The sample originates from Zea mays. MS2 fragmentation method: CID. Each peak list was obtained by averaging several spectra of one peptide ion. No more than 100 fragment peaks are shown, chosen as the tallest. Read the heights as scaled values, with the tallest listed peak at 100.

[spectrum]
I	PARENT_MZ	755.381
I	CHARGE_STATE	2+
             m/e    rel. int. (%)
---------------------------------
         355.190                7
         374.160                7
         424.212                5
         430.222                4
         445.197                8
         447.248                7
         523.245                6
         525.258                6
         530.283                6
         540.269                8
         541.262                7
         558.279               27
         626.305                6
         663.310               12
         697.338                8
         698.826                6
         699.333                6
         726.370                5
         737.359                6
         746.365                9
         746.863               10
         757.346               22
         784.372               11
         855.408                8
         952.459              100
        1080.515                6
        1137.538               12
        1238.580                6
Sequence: IASTGQPASATTGGYK
Match probability: 99%
Modifications: none
Formula: C64H104N18O24
Monoisotopic mass: 1508.7471 Da
Intensity explained: 83%
Cleavages seen: 12 of 15
Order not shown by the fragments: G13-K16
Labelled peaks: y4 (424.212) | y5 (525.258) | y6 (626.305) | y7 (697.338) | y8 (784.372) | y9 (855.408) | y10 (952.459) | y11 (1080.515) | y12 (1137.538) | y13 (1238.580) | y14^2 (663.310) | y15^2 (698.826) | b5 (430.222) | b6 (558.279) | b8 (726.370) | b4-H2O (355.190) | b6-H2O (540.269) | a6 (530.283) | parent-H2O^2 (746.365) | parent-NH3^2 (746.863) | STGQ internal (374.160) | y15^2+i (699.333)